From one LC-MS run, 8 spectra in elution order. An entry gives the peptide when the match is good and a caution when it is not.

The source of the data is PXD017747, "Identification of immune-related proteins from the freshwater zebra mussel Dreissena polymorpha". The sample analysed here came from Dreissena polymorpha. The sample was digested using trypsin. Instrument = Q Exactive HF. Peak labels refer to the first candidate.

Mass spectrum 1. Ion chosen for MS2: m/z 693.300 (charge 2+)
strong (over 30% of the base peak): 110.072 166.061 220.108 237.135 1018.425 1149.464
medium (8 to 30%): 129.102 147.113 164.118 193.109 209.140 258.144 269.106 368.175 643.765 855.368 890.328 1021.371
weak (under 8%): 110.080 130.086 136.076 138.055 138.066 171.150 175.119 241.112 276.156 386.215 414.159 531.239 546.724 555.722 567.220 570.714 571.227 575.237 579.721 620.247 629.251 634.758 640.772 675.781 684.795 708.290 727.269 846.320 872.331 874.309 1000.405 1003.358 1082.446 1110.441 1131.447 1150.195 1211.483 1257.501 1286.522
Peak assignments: 147.11 y1 +K | 276.16 y2 +E | 708.29 y6 | 855.37 y7 +F | 1018.43 y8 +Y | 1149.46 y9 +M | 575.24 y9++ | 1286.52 y10 +H | 643.77 y10++ | 237.14 b2 +VH | 368.18 b3 +M | 531.24 b4 +Y | 1110.44 b9 | 555.72 b9++ | 620.25 b10++ +E | 129.10 y1-H2O | 130.09 y1-NH3 | 258.14 y2-H2O | 1000.41 y8-H2O | 1131.45 y9-H2O | 634.76 y10-H2O++ | 546.72 b9-H2O++ | 209.14 a2 | 1082.45 a9 | 241.11 HM-CO internal | 269.11 HM internal | 110.07 imm H | 136.08 imm Y
First choice: VHMYFHSGEEK with a sodium ion in place of a proton (+21.982 Da); the site is not settled
Confidence in the match: probable
Protein match: Superoxide dismutase copper/zinc binding domain-containing protein (DPMN_117744, A0A9D4JL19)
Organism: Dreissena polymorpha

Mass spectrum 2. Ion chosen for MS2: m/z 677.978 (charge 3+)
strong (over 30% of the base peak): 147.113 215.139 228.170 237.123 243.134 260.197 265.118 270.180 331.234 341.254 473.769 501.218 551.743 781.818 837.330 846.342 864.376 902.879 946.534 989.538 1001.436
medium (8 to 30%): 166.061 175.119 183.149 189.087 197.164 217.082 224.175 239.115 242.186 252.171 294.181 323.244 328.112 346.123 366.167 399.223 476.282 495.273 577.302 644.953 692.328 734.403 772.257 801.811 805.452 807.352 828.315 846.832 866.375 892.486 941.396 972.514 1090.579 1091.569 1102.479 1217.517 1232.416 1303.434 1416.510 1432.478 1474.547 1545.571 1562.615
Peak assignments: 147.11 y1 +K | 260.20 y2 +L | 331.23 y3 +A | 577.30 y5 +MD | 692.33 y6 +D | 807.35 y7 +D | 864.38 y8 +G | 1001.44 y9 +H | 501.22 y9++ | 1102.48 y10 +T | 551.74 y10++ | 1217.52 y11 +D | 1562.62 y14 +SQ(deam)E | 781.82 y14++ | 846.34 y15++ +E | 902.88 y16++ +L | 644.95 y17+++ +K | 228.17 b2 +VK | 341.25 b3 +L | 242.19 y2-H2O | 837.33 y15-H2O++ | 323.24 b3-H2O | 189.09 ES-CO internal | 215.14 LE-CO internal | 217.08 ES internal | 239.12 TH internal | 243.13 LE internal | 328.11 ESQ(deam)-H2O internal | 346.12 ESQ(deam) internal
First choice: VKLESQ(deam)EDTHGDDMDALK
Confidence in the match: probable
Monoisotopic mass: 2030.9103 Da
Explained intensity: 55%
Protein match: Superoxide dismutase copper/zinc binding domain-containing protein (DPMN_117744, A0A9D4JL19)
Organism: Dreissena polymorpha

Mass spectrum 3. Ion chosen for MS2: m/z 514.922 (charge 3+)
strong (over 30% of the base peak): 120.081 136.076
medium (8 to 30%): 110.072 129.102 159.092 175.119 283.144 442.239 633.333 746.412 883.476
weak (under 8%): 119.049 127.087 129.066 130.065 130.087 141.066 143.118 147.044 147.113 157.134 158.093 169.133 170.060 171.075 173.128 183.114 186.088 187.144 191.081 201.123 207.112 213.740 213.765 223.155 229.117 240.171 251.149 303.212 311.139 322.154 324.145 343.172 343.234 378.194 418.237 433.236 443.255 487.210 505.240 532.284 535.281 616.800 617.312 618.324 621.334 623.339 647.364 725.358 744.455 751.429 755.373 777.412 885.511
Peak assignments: 147.11 y1 +K | 303.21 y2 +R | 418.24 y3 +N(deam) | 532.28 y4 +N | 633.33 y5 +T | 746.41 y6 +L | 883.48 y7 +H | 442.24 y7++ | 535.28 y8++ +W | 311.14 b2 +YF | 129.10 y1-H2O | 130.09 y1-NH3 | 433.24 y7-H2O++ | 283.14 a2 | 223.16 HL-CO internal | 251.15 HL internal | 324.15 WH internal | 487.21 YWH internal | 110.07 imm H | 120.08 imm F | 136.08 imm Y | 159.09 imm W
First choice: YFYWHLTNN(deam)RK
Confidence in the match: probable
Monoisotopic mass: 1541.7415 Da
Explained intensity: 71%
Protein match: Vitellogenin domain-containing protein (DPMN_192633, A0A9D4BFA6)
Organism: Dreissena polymorpha

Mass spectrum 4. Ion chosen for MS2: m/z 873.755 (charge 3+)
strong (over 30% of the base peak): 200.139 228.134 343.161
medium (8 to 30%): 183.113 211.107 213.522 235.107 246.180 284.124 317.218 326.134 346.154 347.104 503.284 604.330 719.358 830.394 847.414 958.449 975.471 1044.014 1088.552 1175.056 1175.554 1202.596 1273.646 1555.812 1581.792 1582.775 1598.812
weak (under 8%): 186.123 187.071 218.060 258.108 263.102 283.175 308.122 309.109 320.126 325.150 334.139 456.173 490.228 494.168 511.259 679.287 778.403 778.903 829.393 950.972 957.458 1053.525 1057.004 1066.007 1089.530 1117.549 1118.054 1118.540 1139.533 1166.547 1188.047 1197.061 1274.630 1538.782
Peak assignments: 246.18 y2 +VK | 317.22 y3 +A | 503.28 y5 +GE | 604.33 y6 +T | 719.36 y7 +D | 847.41 y8 +Q | 975.47 y9 +Q | 1598.81 y15 | 228.13 b2 +NL | 343.16 b3 +D | 490.23 b4 +F | 830.39 y8-NH3 | 957.46 y9-H2O | 958.45 y9-NH3 | 1581.79 y15-NH3 | 1057.00 y20-NH3++ | 1188.05 y22-NH3++ | 211.11 b2-NH3 | 325.15 b3-H2O | 326.13 b3-NH3 | 200.14 a2 | 186.12 GK internal | 187.07 GE internal | 218.06 C(cam)G internal | 235.11 DF-CO internal | 258.11 GEA internal | 263.10 DF internal | 283.18 GKP internal | 320.13 DFG internal | 334.14 FGE internal | 346.15 C(cam)GK internal | 347.10 GEC(cam) internal | 494.17 FGEC(cam) internal
First choice: NLDFGEC(cam)GKPGK(cam)ANVQQDTGEAVK
Confidence in the match: unlikely
Competing matches: NIDFGEC(cam)GKPGK(cam)ANVQQDTGEAVK (unlikely)
Mass alone cannot separate the I and L versions.

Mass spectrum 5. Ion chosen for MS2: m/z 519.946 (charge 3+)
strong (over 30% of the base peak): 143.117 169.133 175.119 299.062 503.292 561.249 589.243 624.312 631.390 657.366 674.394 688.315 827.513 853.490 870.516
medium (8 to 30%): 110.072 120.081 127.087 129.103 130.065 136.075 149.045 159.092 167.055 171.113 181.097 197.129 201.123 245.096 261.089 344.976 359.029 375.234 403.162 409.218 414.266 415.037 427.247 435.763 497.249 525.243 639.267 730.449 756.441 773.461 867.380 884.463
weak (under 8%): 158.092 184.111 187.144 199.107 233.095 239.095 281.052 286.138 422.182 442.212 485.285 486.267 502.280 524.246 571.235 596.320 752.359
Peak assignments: 175.12 y1 +R | 375.23 y3 +SL | 503.29 y4 +Q | 674.39 y5 +K(carb) | 773.46 y6 +V | 870.52 y7 +P | 435.76 y7++ | 657.37 y11++ | 245.10 b2 +M(ox)P | 403.16 b4 +TG | 589.24 b5 +W | 688.32 b6 +V | 158.09 y1-NH3 | 485.29 y4-H2O | 486.27 y4-NH3 | 756.44 y6-NH3 | 853.49 y7-NH3 | 427.25 y7-NH3++ | 181.10 b2-CH4SO | 525.24 b5-CH4SO | 571.24 b5-H2O | 624.31 b6-CH4SO | 561.25 a5 | 159.09 imm W
First choice: M(ox)PTGWVPVK(carb)QSLR
Confidence in the match: probable
Monoisotopic mass: 1556.8133 Da
Explained intensity: 45%

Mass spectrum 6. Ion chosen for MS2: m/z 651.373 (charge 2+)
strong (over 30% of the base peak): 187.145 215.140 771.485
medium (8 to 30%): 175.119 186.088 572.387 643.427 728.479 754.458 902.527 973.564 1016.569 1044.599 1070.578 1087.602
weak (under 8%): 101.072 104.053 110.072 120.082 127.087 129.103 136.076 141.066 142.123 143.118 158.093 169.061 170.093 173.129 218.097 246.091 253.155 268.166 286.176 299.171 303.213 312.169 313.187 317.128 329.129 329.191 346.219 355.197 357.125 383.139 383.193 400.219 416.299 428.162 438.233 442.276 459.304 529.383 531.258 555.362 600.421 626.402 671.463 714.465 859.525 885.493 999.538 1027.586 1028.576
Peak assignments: 175.12 y1 +R | 346.22 y2 +K(carb) | 459.30 y3 +I | 572.39 y4 +L | 643.43 y5 +A | 714.47 y6 +A | 771.49 y7 +G | 902.53 y8 +M | 1016.57 y9 +N | 1087.60 y10 +A | 215.14 b2 +TI | 286.18 b3 +A | 400.22 b4 +N | 531.26 b5 +M | 158.09 y1-NH3 | 329.19 y2-NH3 | 442.28 y3-NH3 | 555.36 y4-NH3 | 626.40 y5-NH3 | 754.46 y7-NH3 | 885.49 y8-NH3 | 999.54 y9-NH3 | 1070.58 y10-NH3 | 268.17 b3-H2O | 383.19 b4-NH3 | 187.15 a2 | 186.09 AN internal | 218.10 NM-CO internal | 246.09 NM internal | 299.17 IAN internal | 313.19 GAAL internal | 317.13 ANM internal | 104.05 imm M
First choice: TIANMGAALIK(carb)R
Confidence in the match: probable
Monoisotopic mass: 1300.7285 Da
Explained intensity: 70%
Protein match: Vitellogenin domain-containing protein (DPMN_192633, A0A9D4BFA6)
Organism: Dreissena polymorpha

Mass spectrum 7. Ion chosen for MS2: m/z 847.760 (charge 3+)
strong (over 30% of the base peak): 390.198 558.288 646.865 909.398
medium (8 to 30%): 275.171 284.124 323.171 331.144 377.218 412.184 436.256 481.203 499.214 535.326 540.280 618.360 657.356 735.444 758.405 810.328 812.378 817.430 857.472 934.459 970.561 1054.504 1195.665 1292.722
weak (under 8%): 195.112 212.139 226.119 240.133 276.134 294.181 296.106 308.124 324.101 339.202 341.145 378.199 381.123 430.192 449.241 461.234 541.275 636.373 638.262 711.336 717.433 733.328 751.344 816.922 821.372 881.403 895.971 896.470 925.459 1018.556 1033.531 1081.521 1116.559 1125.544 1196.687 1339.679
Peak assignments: 275.17 y3 +GAK | 390.20 y4 +N(deam) | 461.23 y5 +A | 558.29 y6 +P | 657.36 y7 +V | 758.41 y8 +T | 857.47 y9 +V | 970.56 y10 +L | 1195.67 y12 +PQ | 1292.72 y13 +P | 646.87 y13++ | 895.97 y18++ | 331.14 b3 +GLC(cam) | 638.26 b6 +YGS | 751.34 b7 +L | 733.33 b7-H2O | 195.11 PP internal | 226.12 PQ internal | 284.12 PGE internal | 296.11 C(cam)Y-CO internal | 308.12 YGS internal | 323.17 PPQ internal | 324.10 C(cam)Y internal | 339.20 PQL internal | 341.15 PAN(deam)G internal | 381.12 C(cam)YG internal | 412.18 PGEQ internal | 436.26 PPQL internal | 499.21 PGEQS internal | 535.33 PPQLV internal | 636.37 PPQLVT internal | 896.47 y18++ isotope
First choice: GLC(cam)YGSLPGEQSPPQLVTVPAN(deam)GAK
Confidence in the match: confident
Monoisotopic mass: 2540.2581 Da
Explained intensity: 65%
Protein match: Alpha-2-macroglobulin domain-containing protein (DPMN_187017, A0A9D4DPQ8)
Organism: Dreissena polymorpha

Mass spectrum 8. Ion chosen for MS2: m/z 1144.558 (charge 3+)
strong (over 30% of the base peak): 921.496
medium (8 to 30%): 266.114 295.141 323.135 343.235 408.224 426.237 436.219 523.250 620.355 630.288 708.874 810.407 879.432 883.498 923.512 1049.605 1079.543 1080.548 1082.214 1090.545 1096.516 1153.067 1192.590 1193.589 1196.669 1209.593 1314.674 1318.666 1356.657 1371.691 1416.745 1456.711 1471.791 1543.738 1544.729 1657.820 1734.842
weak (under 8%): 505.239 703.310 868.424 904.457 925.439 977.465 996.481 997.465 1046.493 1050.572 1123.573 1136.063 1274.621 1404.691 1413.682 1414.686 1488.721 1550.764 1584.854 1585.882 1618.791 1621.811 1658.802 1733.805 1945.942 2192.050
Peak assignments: 620.36 y5 | 921.50 y8 +PGF | 1049.61 y9 +K | 1196.67 y10 +F | 1416.75 y12 +GY | 708.87 y12++ | 1618.79 y14 +SD | 1733.81 y15 +D | 2192.05 y19 | 1096.52 y19++ | 1153.07 y20++ +L | 1209.59 y21++ +L | 1314.67 y23++ +PL | 1371.69 y24++ +N | 1488.72 y26++ +SM(ox) | 904.46 y8-NH3 | 266.11 b3-H2O | 323.14 b4-H2O | 436.22 b5-H2O | 523.25 b6-H2O
First choice: EGPGLSM(ox)NPLLLTLEDDSDGYFKPGFPYKGR with an M+2 precursor
Confidence in the match: probable
Monoisotopic mass: 3428.6599 Da
Explained intensity: 42%